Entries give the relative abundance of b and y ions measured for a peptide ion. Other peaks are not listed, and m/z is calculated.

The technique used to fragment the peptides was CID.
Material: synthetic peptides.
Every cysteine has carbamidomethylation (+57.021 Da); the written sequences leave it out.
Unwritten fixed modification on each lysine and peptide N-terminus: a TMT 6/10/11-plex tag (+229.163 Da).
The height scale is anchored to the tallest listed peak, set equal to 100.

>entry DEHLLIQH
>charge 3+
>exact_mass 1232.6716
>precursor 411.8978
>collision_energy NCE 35
156.077 28.0 y1
199.113 6.0 y3^2
284.135 11.0 y2
306.153 91.0 b3^2
312.197 9.0 y5^2
345.197 67.0 b1
362.695 100.0 b4^2
380.727 7.0 y6^2
397.219 43.0 y3
419.237 41.0 b5^2
445.248 48.0 y7^2
474.240 19.0 b2
475.779 31.0 b6^2
510.303 56.0 y4
539.808 61.0 b7^2
611.299 50.0 b3
623.388 22.0 y5
724.383 3.0 b4
837.467 2.0 b5

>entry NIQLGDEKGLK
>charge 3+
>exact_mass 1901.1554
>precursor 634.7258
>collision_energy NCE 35
344.213 12.0 b1
376.276 11.0 y1
452.323 16.0 y4^2
457.297 8.0 b2
489.360 2.0 y2
516.845 100.0 y5^2
546.381 8.0 y3
574.358 3.0 y6^2
585.356 11.0 b3
602.869 22.0 y7^2
659.411 10.0 y8^2
678.898 9.0 b8^2
698.440 8.0 b4
707.409 4.0 b9^2
723.440 7.0 y9^2
755.461 3.0 b5
763.951 8.0 b10^2
779.982 16.0 y10^2
870.488 39.0 b6
903.639 1.0 y4
999.531 5.0 b7
1032.682 1.0 y5
1204.730 3.0 y7

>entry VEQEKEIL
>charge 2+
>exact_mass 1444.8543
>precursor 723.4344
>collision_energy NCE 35
329.239 7.0 b1
430.768 2.0 y5^2
458.281 14.0 b2
494.797 1.0 y6^2
536.824 11.0 b5^2
559.319 2.0 y7^2
586.340 6.0 b3
601.345 55.0 b6^2
657.887 100.0 b7^2
715.382 16.0 b4
731.486 9.0 y4
860.529 4.0 y5
988.588 10.0 y6
1117.630 14.0 y7

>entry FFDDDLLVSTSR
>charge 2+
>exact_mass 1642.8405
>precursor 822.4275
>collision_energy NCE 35
262.151 1.0 y2
363.199 2.0 y3
377.239 20.0 b1
450.231 11.0 y4
524.307 9.0 b2
549.299 7.0 y5
639.334 84.0 b3
662.383 8.0 y6
754.361 61.0 b4
775.467 100.0 y7
869.388 91.0 b5
890.494 62.0 y8
982.472 25.0 b6
1005.521 76.0 y9
1095.556 30.0 b7
1120.548 15.0 y10
1194.624 26.0 b8
1267.616 29.0 y11
1281.656 5.0 b9
1469.736 6.0 b11